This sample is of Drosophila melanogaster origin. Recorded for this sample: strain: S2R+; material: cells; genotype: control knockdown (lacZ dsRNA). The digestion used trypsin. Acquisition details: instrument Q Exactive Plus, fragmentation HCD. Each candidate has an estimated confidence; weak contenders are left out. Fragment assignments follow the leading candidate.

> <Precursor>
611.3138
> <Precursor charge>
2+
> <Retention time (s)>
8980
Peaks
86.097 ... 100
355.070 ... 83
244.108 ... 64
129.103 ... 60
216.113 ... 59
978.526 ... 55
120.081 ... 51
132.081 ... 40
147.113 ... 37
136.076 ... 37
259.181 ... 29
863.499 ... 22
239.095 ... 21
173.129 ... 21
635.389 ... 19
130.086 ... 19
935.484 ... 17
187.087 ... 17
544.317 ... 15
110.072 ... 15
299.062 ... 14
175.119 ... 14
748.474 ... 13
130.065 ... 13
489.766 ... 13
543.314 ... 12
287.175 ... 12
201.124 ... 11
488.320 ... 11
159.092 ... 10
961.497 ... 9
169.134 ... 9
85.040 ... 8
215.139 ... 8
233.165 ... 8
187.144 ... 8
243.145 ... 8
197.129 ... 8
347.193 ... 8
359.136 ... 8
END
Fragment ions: [(147.113, "y1 +K"), (488.320, "y4 +NKV"), (635.389, "y5 +F"), (748.474, "y6 +L"), (863.499, "y7 +D"), (978.526, "y8 +D"), (489.766, "y8(2+)"), (244.108, "b2 +GW"), (359.136, "b3 +D"), (129.103, "y1-18"), (130.086, "y1-17"), (961.497, "y8-17"), (216.113, "a2"), (243.145, "int NK"), (86.097, "imm. L/I"), (120.081, "imm. F"), (159.092, "imm. W")]
Match: GWDDLFNKVK
Chance of being right: 0.99
PTMs: none
Elemental formula: C57H84N14O16
Theoretical neutral mass: 1220.6190 Da
Explained intensity: 57%
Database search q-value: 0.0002
Protein match: Dynein heavy chain, cytoplasmic (Dhc64C, P37276)
Location: 1479-1488
Protein's organism: Drosophila melanogaster
Neutral mass: 1220.613 Da